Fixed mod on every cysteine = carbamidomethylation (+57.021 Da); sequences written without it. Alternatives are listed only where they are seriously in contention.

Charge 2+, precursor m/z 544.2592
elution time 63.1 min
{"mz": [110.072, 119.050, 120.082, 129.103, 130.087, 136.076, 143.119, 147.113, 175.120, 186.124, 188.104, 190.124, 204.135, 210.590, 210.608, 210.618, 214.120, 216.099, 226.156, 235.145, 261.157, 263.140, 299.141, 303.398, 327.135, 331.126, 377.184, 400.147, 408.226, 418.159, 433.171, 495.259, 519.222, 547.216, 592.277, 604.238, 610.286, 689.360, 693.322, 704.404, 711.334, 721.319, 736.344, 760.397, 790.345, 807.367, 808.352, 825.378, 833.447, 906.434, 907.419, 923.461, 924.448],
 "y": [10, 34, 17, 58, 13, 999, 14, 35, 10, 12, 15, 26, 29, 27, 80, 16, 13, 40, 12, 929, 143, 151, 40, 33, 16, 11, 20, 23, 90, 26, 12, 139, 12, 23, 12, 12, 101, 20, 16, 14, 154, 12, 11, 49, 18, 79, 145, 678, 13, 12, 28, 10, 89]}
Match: YVNTDSFGGK, probability 99%
Modified residues: none | Mass error: +5.2 ppm | Explained intensity: 88% | Bond coverage: 9 of 9 | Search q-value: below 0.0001 | Observed mass: 1086.504 Da | Order not shown by the fragments: none
Fragment ions:
147.113 → y1
204.135 → y2
261.157 → y3
408.226 → y4
495.259 → y5
610.286 → y6
711.334 → y7
825.378 → y8
924.448 → y9
263.140 → b2
377.184 → b3
129.103 → y1-H2O
130.087 → y1-NH3
186.124 → y2-H2O
592.277 → y6-H2O
693.322 → y7-H2O
807.367 → y8-H2O
808.352 → y8-NH3
906.434 → y9-H2O
907.419 → y9-NH3
235.145 → a2
188.104 → NT-CO internal
214.120 → VN internal
216.099 → NT internal
331.126 → NTD internal
418.159 → NTDS internal
120.082 → immonium F
136.076 → immonium Y

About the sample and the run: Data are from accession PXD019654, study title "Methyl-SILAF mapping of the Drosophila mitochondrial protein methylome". The sample under study is from Drosophila melanogaster. Protein cleavage by trypsin. Fragmentation | HCD.